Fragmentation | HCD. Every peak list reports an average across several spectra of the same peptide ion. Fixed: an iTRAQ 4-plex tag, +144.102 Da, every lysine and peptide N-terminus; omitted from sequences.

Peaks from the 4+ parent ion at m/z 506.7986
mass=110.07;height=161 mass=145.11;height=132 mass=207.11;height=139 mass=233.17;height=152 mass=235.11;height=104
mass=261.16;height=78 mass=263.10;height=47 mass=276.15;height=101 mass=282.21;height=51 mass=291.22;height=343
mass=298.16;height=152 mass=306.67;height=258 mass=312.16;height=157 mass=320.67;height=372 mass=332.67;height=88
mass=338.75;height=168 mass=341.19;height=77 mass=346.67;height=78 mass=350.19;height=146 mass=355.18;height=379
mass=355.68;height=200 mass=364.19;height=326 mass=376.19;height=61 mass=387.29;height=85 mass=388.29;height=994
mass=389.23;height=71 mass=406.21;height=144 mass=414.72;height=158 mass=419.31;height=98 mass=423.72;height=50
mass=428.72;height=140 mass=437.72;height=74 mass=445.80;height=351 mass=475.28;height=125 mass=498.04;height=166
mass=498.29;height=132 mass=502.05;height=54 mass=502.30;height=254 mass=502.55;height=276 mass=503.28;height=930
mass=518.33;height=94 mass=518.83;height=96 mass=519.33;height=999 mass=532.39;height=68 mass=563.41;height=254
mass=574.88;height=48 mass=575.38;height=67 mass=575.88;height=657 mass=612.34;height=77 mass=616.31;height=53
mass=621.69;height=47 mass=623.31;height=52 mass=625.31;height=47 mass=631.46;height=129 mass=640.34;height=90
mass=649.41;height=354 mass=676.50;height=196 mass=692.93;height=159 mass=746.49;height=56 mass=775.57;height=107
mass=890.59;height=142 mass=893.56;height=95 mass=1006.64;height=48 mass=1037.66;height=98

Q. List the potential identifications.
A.
* MLNHSFLFDVLKK - near certain

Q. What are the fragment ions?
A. y6++ 519.33; y4++ 388.29; b3 503.28; y7++ 575.88; b5-H2O++ 355.18; b4++ 320.67; y8++ 649.41; y5++ 445.80; y1 291.22; b5++ 364.19; parent-NH3++++ 502.55; parent-H2O++++ 502.30; y2 563.41; b5-NH3++ 355.68; y3 676.50; y3++ 338.75; imm. H 110.07; y9++ 692.93; b4-NH3++ 312.16; internal FL-CO 233.17; y5 890.59; b6-H2O++ 428.72; internal SF-CO 207.11; whole tag 145.11; a3 475.28; y4 775.57; internal SF 235.11; b1 276.15; y6 1037.66; b4 640.34; internal FL 261.16; a4 612.34; b6++ 437.72; b2 389.23; internal LFD 376.19; b9-H2O++ 616.31; b4-NH3 623.31; y2++ 282.21; internal FD 263.10; b9++ 625.31

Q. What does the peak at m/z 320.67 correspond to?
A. That peak, m/z 320.67, is b4++: the first 4 residues (MLNH), charge 2+.